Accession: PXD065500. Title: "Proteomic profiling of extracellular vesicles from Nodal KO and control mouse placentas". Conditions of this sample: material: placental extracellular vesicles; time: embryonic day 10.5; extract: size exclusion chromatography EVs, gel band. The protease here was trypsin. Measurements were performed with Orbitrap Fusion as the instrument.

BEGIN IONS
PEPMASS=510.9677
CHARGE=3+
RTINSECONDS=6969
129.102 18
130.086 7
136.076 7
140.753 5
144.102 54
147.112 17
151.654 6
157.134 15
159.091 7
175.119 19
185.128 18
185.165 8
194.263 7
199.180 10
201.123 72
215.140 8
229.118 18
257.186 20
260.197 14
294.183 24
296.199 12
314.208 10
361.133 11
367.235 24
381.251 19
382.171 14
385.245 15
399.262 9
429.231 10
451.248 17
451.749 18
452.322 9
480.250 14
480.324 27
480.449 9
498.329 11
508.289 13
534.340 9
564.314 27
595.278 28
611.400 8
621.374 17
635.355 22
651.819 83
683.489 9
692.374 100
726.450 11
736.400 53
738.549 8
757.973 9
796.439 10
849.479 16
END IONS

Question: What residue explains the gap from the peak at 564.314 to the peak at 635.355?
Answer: A residue mass of 71.037, that of alanine (A), matches the observed gap of 71.041.

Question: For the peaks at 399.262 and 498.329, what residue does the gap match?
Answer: The spacing comes out at 99.067. That corresponds to valine (V), residue mass 99.068.

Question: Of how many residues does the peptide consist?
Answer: Residue count: 15.

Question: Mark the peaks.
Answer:
- y1 +K, 147.11
- y2 +F, 294.18
- y5 +GNV, 564.31
- y6 +A, 635.36
- y7 +G, 692.37
- b2 +LA, 185.13
- b4 +IT, 399.26
- b5 +V, 498.33
- b7 +LD, 726.45
- y1-18, 129.10
- y1-17, 130.09
- y9-18^2+, 451.75
- y10-18^2+, 508.29
- b4-18, 381.25
- b5-18, 480.32
- a2, 157.13
- int ITV-18, 296.20
- int ITV, 314.21
- int AITV, 385.25
- int TVLD, 429.23

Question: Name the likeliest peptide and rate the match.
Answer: LAITVLDIGAGNVFK
Probability: 99%